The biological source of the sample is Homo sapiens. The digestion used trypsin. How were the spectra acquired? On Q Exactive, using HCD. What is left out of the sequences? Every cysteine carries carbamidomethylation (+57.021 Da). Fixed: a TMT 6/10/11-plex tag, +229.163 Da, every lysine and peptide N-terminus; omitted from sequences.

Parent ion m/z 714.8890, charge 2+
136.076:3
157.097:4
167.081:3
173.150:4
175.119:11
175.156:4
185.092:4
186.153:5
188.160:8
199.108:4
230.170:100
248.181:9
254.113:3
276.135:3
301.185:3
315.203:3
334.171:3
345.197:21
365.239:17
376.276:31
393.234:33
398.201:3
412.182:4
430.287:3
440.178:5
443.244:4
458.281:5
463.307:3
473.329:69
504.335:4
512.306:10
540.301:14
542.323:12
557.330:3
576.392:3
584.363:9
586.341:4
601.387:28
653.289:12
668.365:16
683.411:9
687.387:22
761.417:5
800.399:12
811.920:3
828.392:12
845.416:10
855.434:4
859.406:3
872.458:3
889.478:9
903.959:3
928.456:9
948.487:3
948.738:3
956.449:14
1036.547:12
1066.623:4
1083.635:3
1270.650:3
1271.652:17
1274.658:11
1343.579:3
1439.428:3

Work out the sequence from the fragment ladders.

Precursor record: m/z 714.8890 | charge 2+ | neutral mass 1427.763 Da.

Reading from the C-terminal end, the y series starts at water plus a proton (19.018):
y1 376.276: +357.258 = K(+229.16)
y2 473.329: +97.053 = P
y3 601.387: +128.058 = Q
y4 761.417: +160.030 = C(+57.02)
y5 889.478: +128.061 = Q
y6 1036.547: +147.069 = F
Final y -> MH+: 392.22 = Y with the terminal +229.16

b ladder (N-terminus first), start = proton (1.007):
b1 393.234: +392.227 = Y with the terminal +229.16
b2 540.301: +147.067 = F
b3 668.365: +128.064 = Q
b4 828.392: +160.027 = C(+57.02)
b5 956.449: +128.057 = Q
Delta mass, final b ion to full peptide (MH+ minus water): 454.31 = a mass that would fit K(+229.16) + P

Spectrum assigned to YFQCQPK (calc. 1427.764 Da).

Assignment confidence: 99%
Peak identities: 136.08 imm Y; 230.17 cleaved tag; 276.14 internal FQ; 365.24 a1; 376.28 y1; 393.23 b1; 473.33 y2; 512.31 a2; 540.30 b2; 584.36 y3-NH3; 601.39 y3; 668.37 b3; 761.42 y4; 800.40 a4; 828.39 b4; 872.46 y5-NH3; 889.48 y5; 928.46 a5; 956.45 b5; 1036.55 y6